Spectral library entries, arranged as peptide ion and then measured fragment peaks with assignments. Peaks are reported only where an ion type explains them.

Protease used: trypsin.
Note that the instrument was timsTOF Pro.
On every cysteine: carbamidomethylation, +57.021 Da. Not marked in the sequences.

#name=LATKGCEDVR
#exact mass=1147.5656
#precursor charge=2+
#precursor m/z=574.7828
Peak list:
MZ 274.186; int 16; id y2
MZ 389.207; int 7; id y3
MZ 397.242; int 2; id b4-NH3
MZ 423.195; int 5; id y7-H2O(2+)
MZ 429.185; int 3; id b8-H2O(2+)
MZ 432.200; int 11; id y7(2+)
MZ 453.273; int 8; id b5-H2O
MZ 475.191; int 3; id int(KGCE)
MZ 482.722; int 9; id y8(2+)
MZ 509.231; int 3; id y9-H2O(2+)
MZ 518.244; int 11; id y9(2+)
MZ 566.277; int 5; id precursor-NH3(2+)
MZ 678.280; int 7; id y5
MZ 735.297; int 100; id y6
MZ 760.361; int 3; id b7
MZ 857.362; int 3; id b8-H2O
MZ 863.406; int 8; id y7
MZ 875.392; int 4; id b8
MZ 964.439; int 17; id y8
MZ 1035.491; int 2; id y9
$$$$
Probability correct: 99%

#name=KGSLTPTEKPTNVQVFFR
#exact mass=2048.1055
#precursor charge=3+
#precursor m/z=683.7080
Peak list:
MZ 469.271; int 53; id b5-H2O
MZ 487.287; int 27; id b5
MZ 554.295; int 26; id y9(2+)
MZ 568.325; int 14; id y4
MZ 570.815; int 14; id b11(2+)
MZ 618.342; int 24; id y10(2+)
MZ 668.859; int 14; id b13-NH3(2+)
MZ 677.699; int 23; id precursor-H2O(3+)
MZ 678.027; int 74; id precursor-NH3(3+)
MZ 685.388; int 17; id b7
MZ 696.380; int 38; id y5
MZ 781.905; int 31; id y13(2+)
MZ 782.410; int 38; id b15-NH3(2+)
MZ 795.445; int 25; id y6
MZ 796.408; int 18; id b8-H2O
MZ 814.436; int 16; id b8
MZ 961.002; int 38; id y17(2+)
MZ 1107.581; int 100; id y9
$$$$
Probability correct: 90%

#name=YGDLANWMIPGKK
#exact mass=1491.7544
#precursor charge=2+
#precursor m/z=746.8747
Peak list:
MZ 283.174; int 10; id int(PGK)
MZ 300.149; int 7; id int(DLA)
MZ 332.225; int 5; id y3
MZ 336.115; int 31; id b3
MZ 411.267; int 8; id y4-H2O
MZ 429.276; int 100; id y4
MZ 492.242; int 5; id a5
MZ 520.232; int 16; id b5
MZ 542.360; int 21; id y5
MZ 617.248; int 4; id b6-NH3
MZ 634.275; int 10; id b6
MZ 665.342; int 9; id y12(2+)
MZ 673.397; int 24; id y6
MZ 738.368; int 8; id precursor-NH3(2+)
MZ 792.352; int 8; id a7
MZ 803.328; int 11; id b7-NH3
MZ 820.355; int 9; id b7
MZ 859.477; int 20; id y7
MZ 933.381; int 3; id b8-H2O
MZ 934.370; int 6; id b8-NH3
MZ 951.400; int 8; id b8
MZ 973.521; int 30; id y8
MZ 1027.534; int 6; id y9-NH3
MZ 1044.552; int 22; id y9
MZ 1064.472; int 10; id b9
$$$$
Probability correct: 99%